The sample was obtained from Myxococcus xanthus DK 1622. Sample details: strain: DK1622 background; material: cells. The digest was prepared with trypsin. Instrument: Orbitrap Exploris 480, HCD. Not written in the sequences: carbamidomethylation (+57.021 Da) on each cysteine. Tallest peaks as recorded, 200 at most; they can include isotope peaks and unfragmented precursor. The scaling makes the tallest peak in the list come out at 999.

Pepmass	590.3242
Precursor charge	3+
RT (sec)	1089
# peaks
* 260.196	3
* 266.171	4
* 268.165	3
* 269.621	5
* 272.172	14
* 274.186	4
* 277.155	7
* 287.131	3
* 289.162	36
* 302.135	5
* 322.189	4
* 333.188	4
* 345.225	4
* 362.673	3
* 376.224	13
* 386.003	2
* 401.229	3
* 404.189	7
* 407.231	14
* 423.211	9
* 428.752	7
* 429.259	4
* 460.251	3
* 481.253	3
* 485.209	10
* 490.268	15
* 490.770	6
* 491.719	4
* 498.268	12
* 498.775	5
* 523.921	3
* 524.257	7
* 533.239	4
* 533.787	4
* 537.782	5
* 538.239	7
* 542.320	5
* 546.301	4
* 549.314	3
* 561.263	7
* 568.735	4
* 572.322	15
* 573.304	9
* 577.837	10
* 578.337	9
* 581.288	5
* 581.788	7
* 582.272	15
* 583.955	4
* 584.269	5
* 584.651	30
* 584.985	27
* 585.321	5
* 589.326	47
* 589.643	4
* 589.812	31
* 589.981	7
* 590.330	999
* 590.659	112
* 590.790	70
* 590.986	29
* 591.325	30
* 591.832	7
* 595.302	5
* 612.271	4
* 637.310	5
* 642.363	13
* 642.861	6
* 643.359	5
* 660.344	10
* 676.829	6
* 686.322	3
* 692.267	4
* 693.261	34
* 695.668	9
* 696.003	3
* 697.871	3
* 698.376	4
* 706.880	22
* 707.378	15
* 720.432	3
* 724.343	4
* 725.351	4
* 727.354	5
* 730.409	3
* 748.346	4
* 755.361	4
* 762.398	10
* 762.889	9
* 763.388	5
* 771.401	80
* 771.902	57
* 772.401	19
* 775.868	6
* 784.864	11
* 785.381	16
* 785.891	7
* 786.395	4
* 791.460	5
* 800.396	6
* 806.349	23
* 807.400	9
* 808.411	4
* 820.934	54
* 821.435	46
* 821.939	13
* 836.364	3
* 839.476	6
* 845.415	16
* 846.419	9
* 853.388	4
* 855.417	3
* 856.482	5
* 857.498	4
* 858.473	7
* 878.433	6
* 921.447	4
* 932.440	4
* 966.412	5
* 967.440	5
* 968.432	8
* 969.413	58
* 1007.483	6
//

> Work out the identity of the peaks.
266.17 y4++ | 428.75 y7++ | 542.32 y9++ | 546.30 b10-H2O++ | 577.84 y10++ | 578.34 y10++ isotope | 584.65 p-NH3+++ | 584.99 p-NH3+++ isotope | 585.32 p-NH3+++ 2nd isotope | 642.36 y11++ | 642.86 y11++ isotope | 643.36 y11++ 2nd isotope | 697.87 y12-H2O++ | 698.38 y12-NH3++ | 706.88 y12++ | 707.38 y12++ isotope | 762.40 y13-H2O++ | 762.89 y13-NH3++ | 763.39 y13-NH3++ isotope | 771.40 y13++ | 771.90 y13++ isotope | 772.40 y13++ 2nd isotope | 820.93 y14++ | 821.44 y14++ isotope | 821.94 y14++ 2nd isotope | 839.48 y7-NH3

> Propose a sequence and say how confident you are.
KVEEEANLPVESLRR (high)

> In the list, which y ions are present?
y4, y7, y9, y10, y11, y12, y13 and y14.

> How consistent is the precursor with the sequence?
m/z (calc) = 590.3232; error = +1.6 ppm.

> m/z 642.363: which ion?
m/z 642.363: y11++, the last 11 residues (EANLPVESLRR), charge 2+.

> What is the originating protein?
RNA polymerase sigma factor RpoD (rpoD, P17531), residues 441 to 455 (not unique: other genes encoding it, 1).